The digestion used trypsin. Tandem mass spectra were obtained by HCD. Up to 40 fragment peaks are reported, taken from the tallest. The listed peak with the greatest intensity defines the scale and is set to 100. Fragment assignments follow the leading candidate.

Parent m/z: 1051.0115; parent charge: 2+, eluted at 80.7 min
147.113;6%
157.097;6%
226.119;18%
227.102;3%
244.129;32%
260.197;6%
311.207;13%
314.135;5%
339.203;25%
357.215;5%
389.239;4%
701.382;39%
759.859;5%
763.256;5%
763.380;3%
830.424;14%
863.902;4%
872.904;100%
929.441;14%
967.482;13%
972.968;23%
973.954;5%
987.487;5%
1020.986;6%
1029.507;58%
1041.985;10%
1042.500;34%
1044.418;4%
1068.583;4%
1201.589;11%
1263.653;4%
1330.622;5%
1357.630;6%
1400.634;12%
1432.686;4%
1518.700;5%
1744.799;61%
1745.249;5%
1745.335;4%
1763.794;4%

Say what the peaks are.
147.113: y1
260.197: y2
389.239: y3
701.382: y6
830.424: y7
967.482: y8
1201.589: y10
1330.622: y11
1518.700: y13
759.859: y13++
1744.799: y15
872.904: y15++
929.441: y16++
972.968: y17++
157.097: b1
244.129: b2
357.215: b3
1400.634: b12
863.902: y15-H2O++
226.119: b2-H2O
339.203: b3-H2O
1042.500: precursor-NH3++
227.102: int. PE
314.135: int. PES

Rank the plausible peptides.
[Carbamyl]-LSLPESTESFHEPSQELK - very high

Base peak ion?
m/z 872.904 is due to y15++, that is, the last 15 residues (PESTESFHEPSQELK), charge 2+.